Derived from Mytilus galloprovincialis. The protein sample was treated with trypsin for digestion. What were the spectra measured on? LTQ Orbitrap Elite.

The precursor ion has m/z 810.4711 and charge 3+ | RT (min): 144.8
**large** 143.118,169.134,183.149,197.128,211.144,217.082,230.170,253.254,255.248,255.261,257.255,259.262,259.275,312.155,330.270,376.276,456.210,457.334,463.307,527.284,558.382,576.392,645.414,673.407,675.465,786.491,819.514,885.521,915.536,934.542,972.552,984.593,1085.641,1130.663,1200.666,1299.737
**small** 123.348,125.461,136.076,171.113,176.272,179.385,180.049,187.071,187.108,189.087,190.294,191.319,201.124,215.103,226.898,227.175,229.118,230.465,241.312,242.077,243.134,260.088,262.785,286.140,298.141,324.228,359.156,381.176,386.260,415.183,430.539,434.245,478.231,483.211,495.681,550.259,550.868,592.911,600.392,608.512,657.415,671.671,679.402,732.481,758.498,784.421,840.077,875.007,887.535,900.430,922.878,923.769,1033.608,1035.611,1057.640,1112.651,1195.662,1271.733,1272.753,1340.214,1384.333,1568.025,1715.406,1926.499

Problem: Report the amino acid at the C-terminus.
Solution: K, that is, lysine.

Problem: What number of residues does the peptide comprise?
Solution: It contains 19 residues.

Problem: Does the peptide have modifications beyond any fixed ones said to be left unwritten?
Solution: Yes. The peptide carries the following: a TMT 6/10/11-plex tag on K4 and a TMT 6/10/11-plex tag on K19.

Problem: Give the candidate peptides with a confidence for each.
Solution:
- DTVK[TMT6plex]LEGIDVPVDSGVLSK[TMT6plex] [very high]

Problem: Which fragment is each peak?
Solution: int GI-CO (143.118), int VP-CO (169.134), int GI (171.113), int EG (187.071), int DV-CO (187.108), a2 (189.087), int VP (197.128), int TV (201.124), int DV (215.103), b2 (217.082), int ID (229.118), tag ion (230.170), int DSG-H2O (242.077), int LE (243.134), int DSG (260.088), int GID (286.140), b3-H2O (298.141), int DVP (312.155), int VDSG (359.156), y1 (376.276), int EGID (415.183), int PVDSG (456.210), int VK[TMT6plex] (457.334), y2 (463.307), y3-H2O (558.382), y3 (576.392), int K[TMT6plex]LE (600.392), a4 (645.414), int K[TMT6plex]LEG (657.415), b4 (673.407), y4 (675.465), y5 (732.481), a5 (758.498), b5 (786.491), y6 (819.514), a6 (887.535), b6 (915.536), y7 (934.542), b7 (972.552), y8 (1033.608), a8 (1057.640), b8 (1085.641), y9-H2O (1112.651), y9 (1130.663), b9 (1200.666), a10 (1271.733), b10 (1299.737)

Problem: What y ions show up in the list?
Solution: y1, y2, y3, y4, y5, y6, y7, y8 and y9.